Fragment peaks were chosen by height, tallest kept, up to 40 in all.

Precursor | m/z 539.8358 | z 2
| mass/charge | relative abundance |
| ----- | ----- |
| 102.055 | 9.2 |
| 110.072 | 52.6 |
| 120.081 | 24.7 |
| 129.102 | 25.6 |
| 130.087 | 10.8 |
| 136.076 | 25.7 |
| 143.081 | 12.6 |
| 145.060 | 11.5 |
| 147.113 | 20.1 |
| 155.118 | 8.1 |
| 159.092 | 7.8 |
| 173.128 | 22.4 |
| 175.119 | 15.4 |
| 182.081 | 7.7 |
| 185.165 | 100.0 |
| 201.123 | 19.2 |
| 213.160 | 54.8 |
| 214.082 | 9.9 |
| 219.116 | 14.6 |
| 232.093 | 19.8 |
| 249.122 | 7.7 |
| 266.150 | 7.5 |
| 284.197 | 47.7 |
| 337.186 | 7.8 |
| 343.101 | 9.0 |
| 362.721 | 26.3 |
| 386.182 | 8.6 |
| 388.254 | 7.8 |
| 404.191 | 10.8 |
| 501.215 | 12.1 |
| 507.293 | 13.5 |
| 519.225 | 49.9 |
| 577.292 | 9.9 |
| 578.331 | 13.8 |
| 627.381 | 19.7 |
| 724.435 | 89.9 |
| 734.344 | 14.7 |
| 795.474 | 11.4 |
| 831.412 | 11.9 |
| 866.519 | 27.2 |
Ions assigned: 147.11 y1, 388.25 y4, 627.38 y7, 724.44 y8, 362.72 y8++, 795.47 y9, 213.16 b2, 284.20 b3, 129.10 y1-H2O, 130.09 y1-NH3, 201.12 y2-NH3, 185.17 a2, 143.08 internal-AA, 266.15 internal-APP, 337.19 internal-AAPP, 507.29 internal-PPAAGI
Possible peptides:
* VIAAPPAAGIAK (almost certain, 99%)
PTMs: none | Theoretical neutral mass: 1077.6546 Da | Share of listed intensity explained: 54% | Bond coverage: 6 of 11 | Protein match: SD06626p (Chro, Q8T9D1) | Taxon: Drosophila melanogaster | Neutral mass: 1077.657 Da | Residues the ladder does not order: V1-I2, P6-A8, G9-A11

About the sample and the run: The sample under study is from Drosophila melanogaster. Proteins were cut into peptides with trypsin. These are HCD spectra acquired on Q Exactive.